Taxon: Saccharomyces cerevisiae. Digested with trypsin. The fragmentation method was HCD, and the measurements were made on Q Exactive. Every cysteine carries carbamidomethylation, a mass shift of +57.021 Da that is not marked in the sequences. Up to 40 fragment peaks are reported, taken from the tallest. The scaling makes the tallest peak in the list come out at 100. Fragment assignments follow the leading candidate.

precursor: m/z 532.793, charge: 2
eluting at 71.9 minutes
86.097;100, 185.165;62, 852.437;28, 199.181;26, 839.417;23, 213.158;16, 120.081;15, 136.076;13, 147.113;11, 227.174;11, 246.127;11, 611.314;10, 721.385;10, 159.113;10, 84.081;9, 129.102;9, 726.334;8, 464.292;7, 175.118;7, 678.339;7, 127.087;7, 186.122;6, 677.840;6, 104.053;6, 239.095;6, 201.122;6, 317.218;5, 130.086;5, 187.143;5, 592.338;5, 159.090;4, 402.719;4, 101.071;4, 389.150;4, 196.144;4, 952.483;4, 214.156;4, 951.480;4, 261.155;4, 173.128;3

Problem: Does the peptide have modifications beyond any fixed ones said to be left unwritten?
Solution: No modifications to list.

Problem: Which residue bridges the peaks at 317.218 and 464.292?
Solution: The interval measures 147.074 and matches phenylalanine (F), residue mass 147.068.

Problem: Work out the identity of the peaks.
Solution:
147.113,y1 +K
317.218,y3 +GI
464.292,y4 +F
592.338,y5 +Q
721.385,y6 +E
852.437,y7 +M
951.480,y8 +V
213.158,b2 +LV
129.102,y1-H2O
130.086,y1-NH3
185.165,a2
389.150,internal MEQ
84.081,imm. K-NH3
86.097,imm. L/I
101.071,imm. Q
104.053,imm. M
120.081,imm. F
952.483,y8 13C

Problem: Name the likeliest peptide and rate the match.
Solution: LVMEQFGIK
Estimated confidence: firm

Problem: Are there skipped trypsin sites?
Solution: None.

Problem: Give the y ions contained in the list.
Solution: y1, y3, y4, y5, y6, y7 and y8.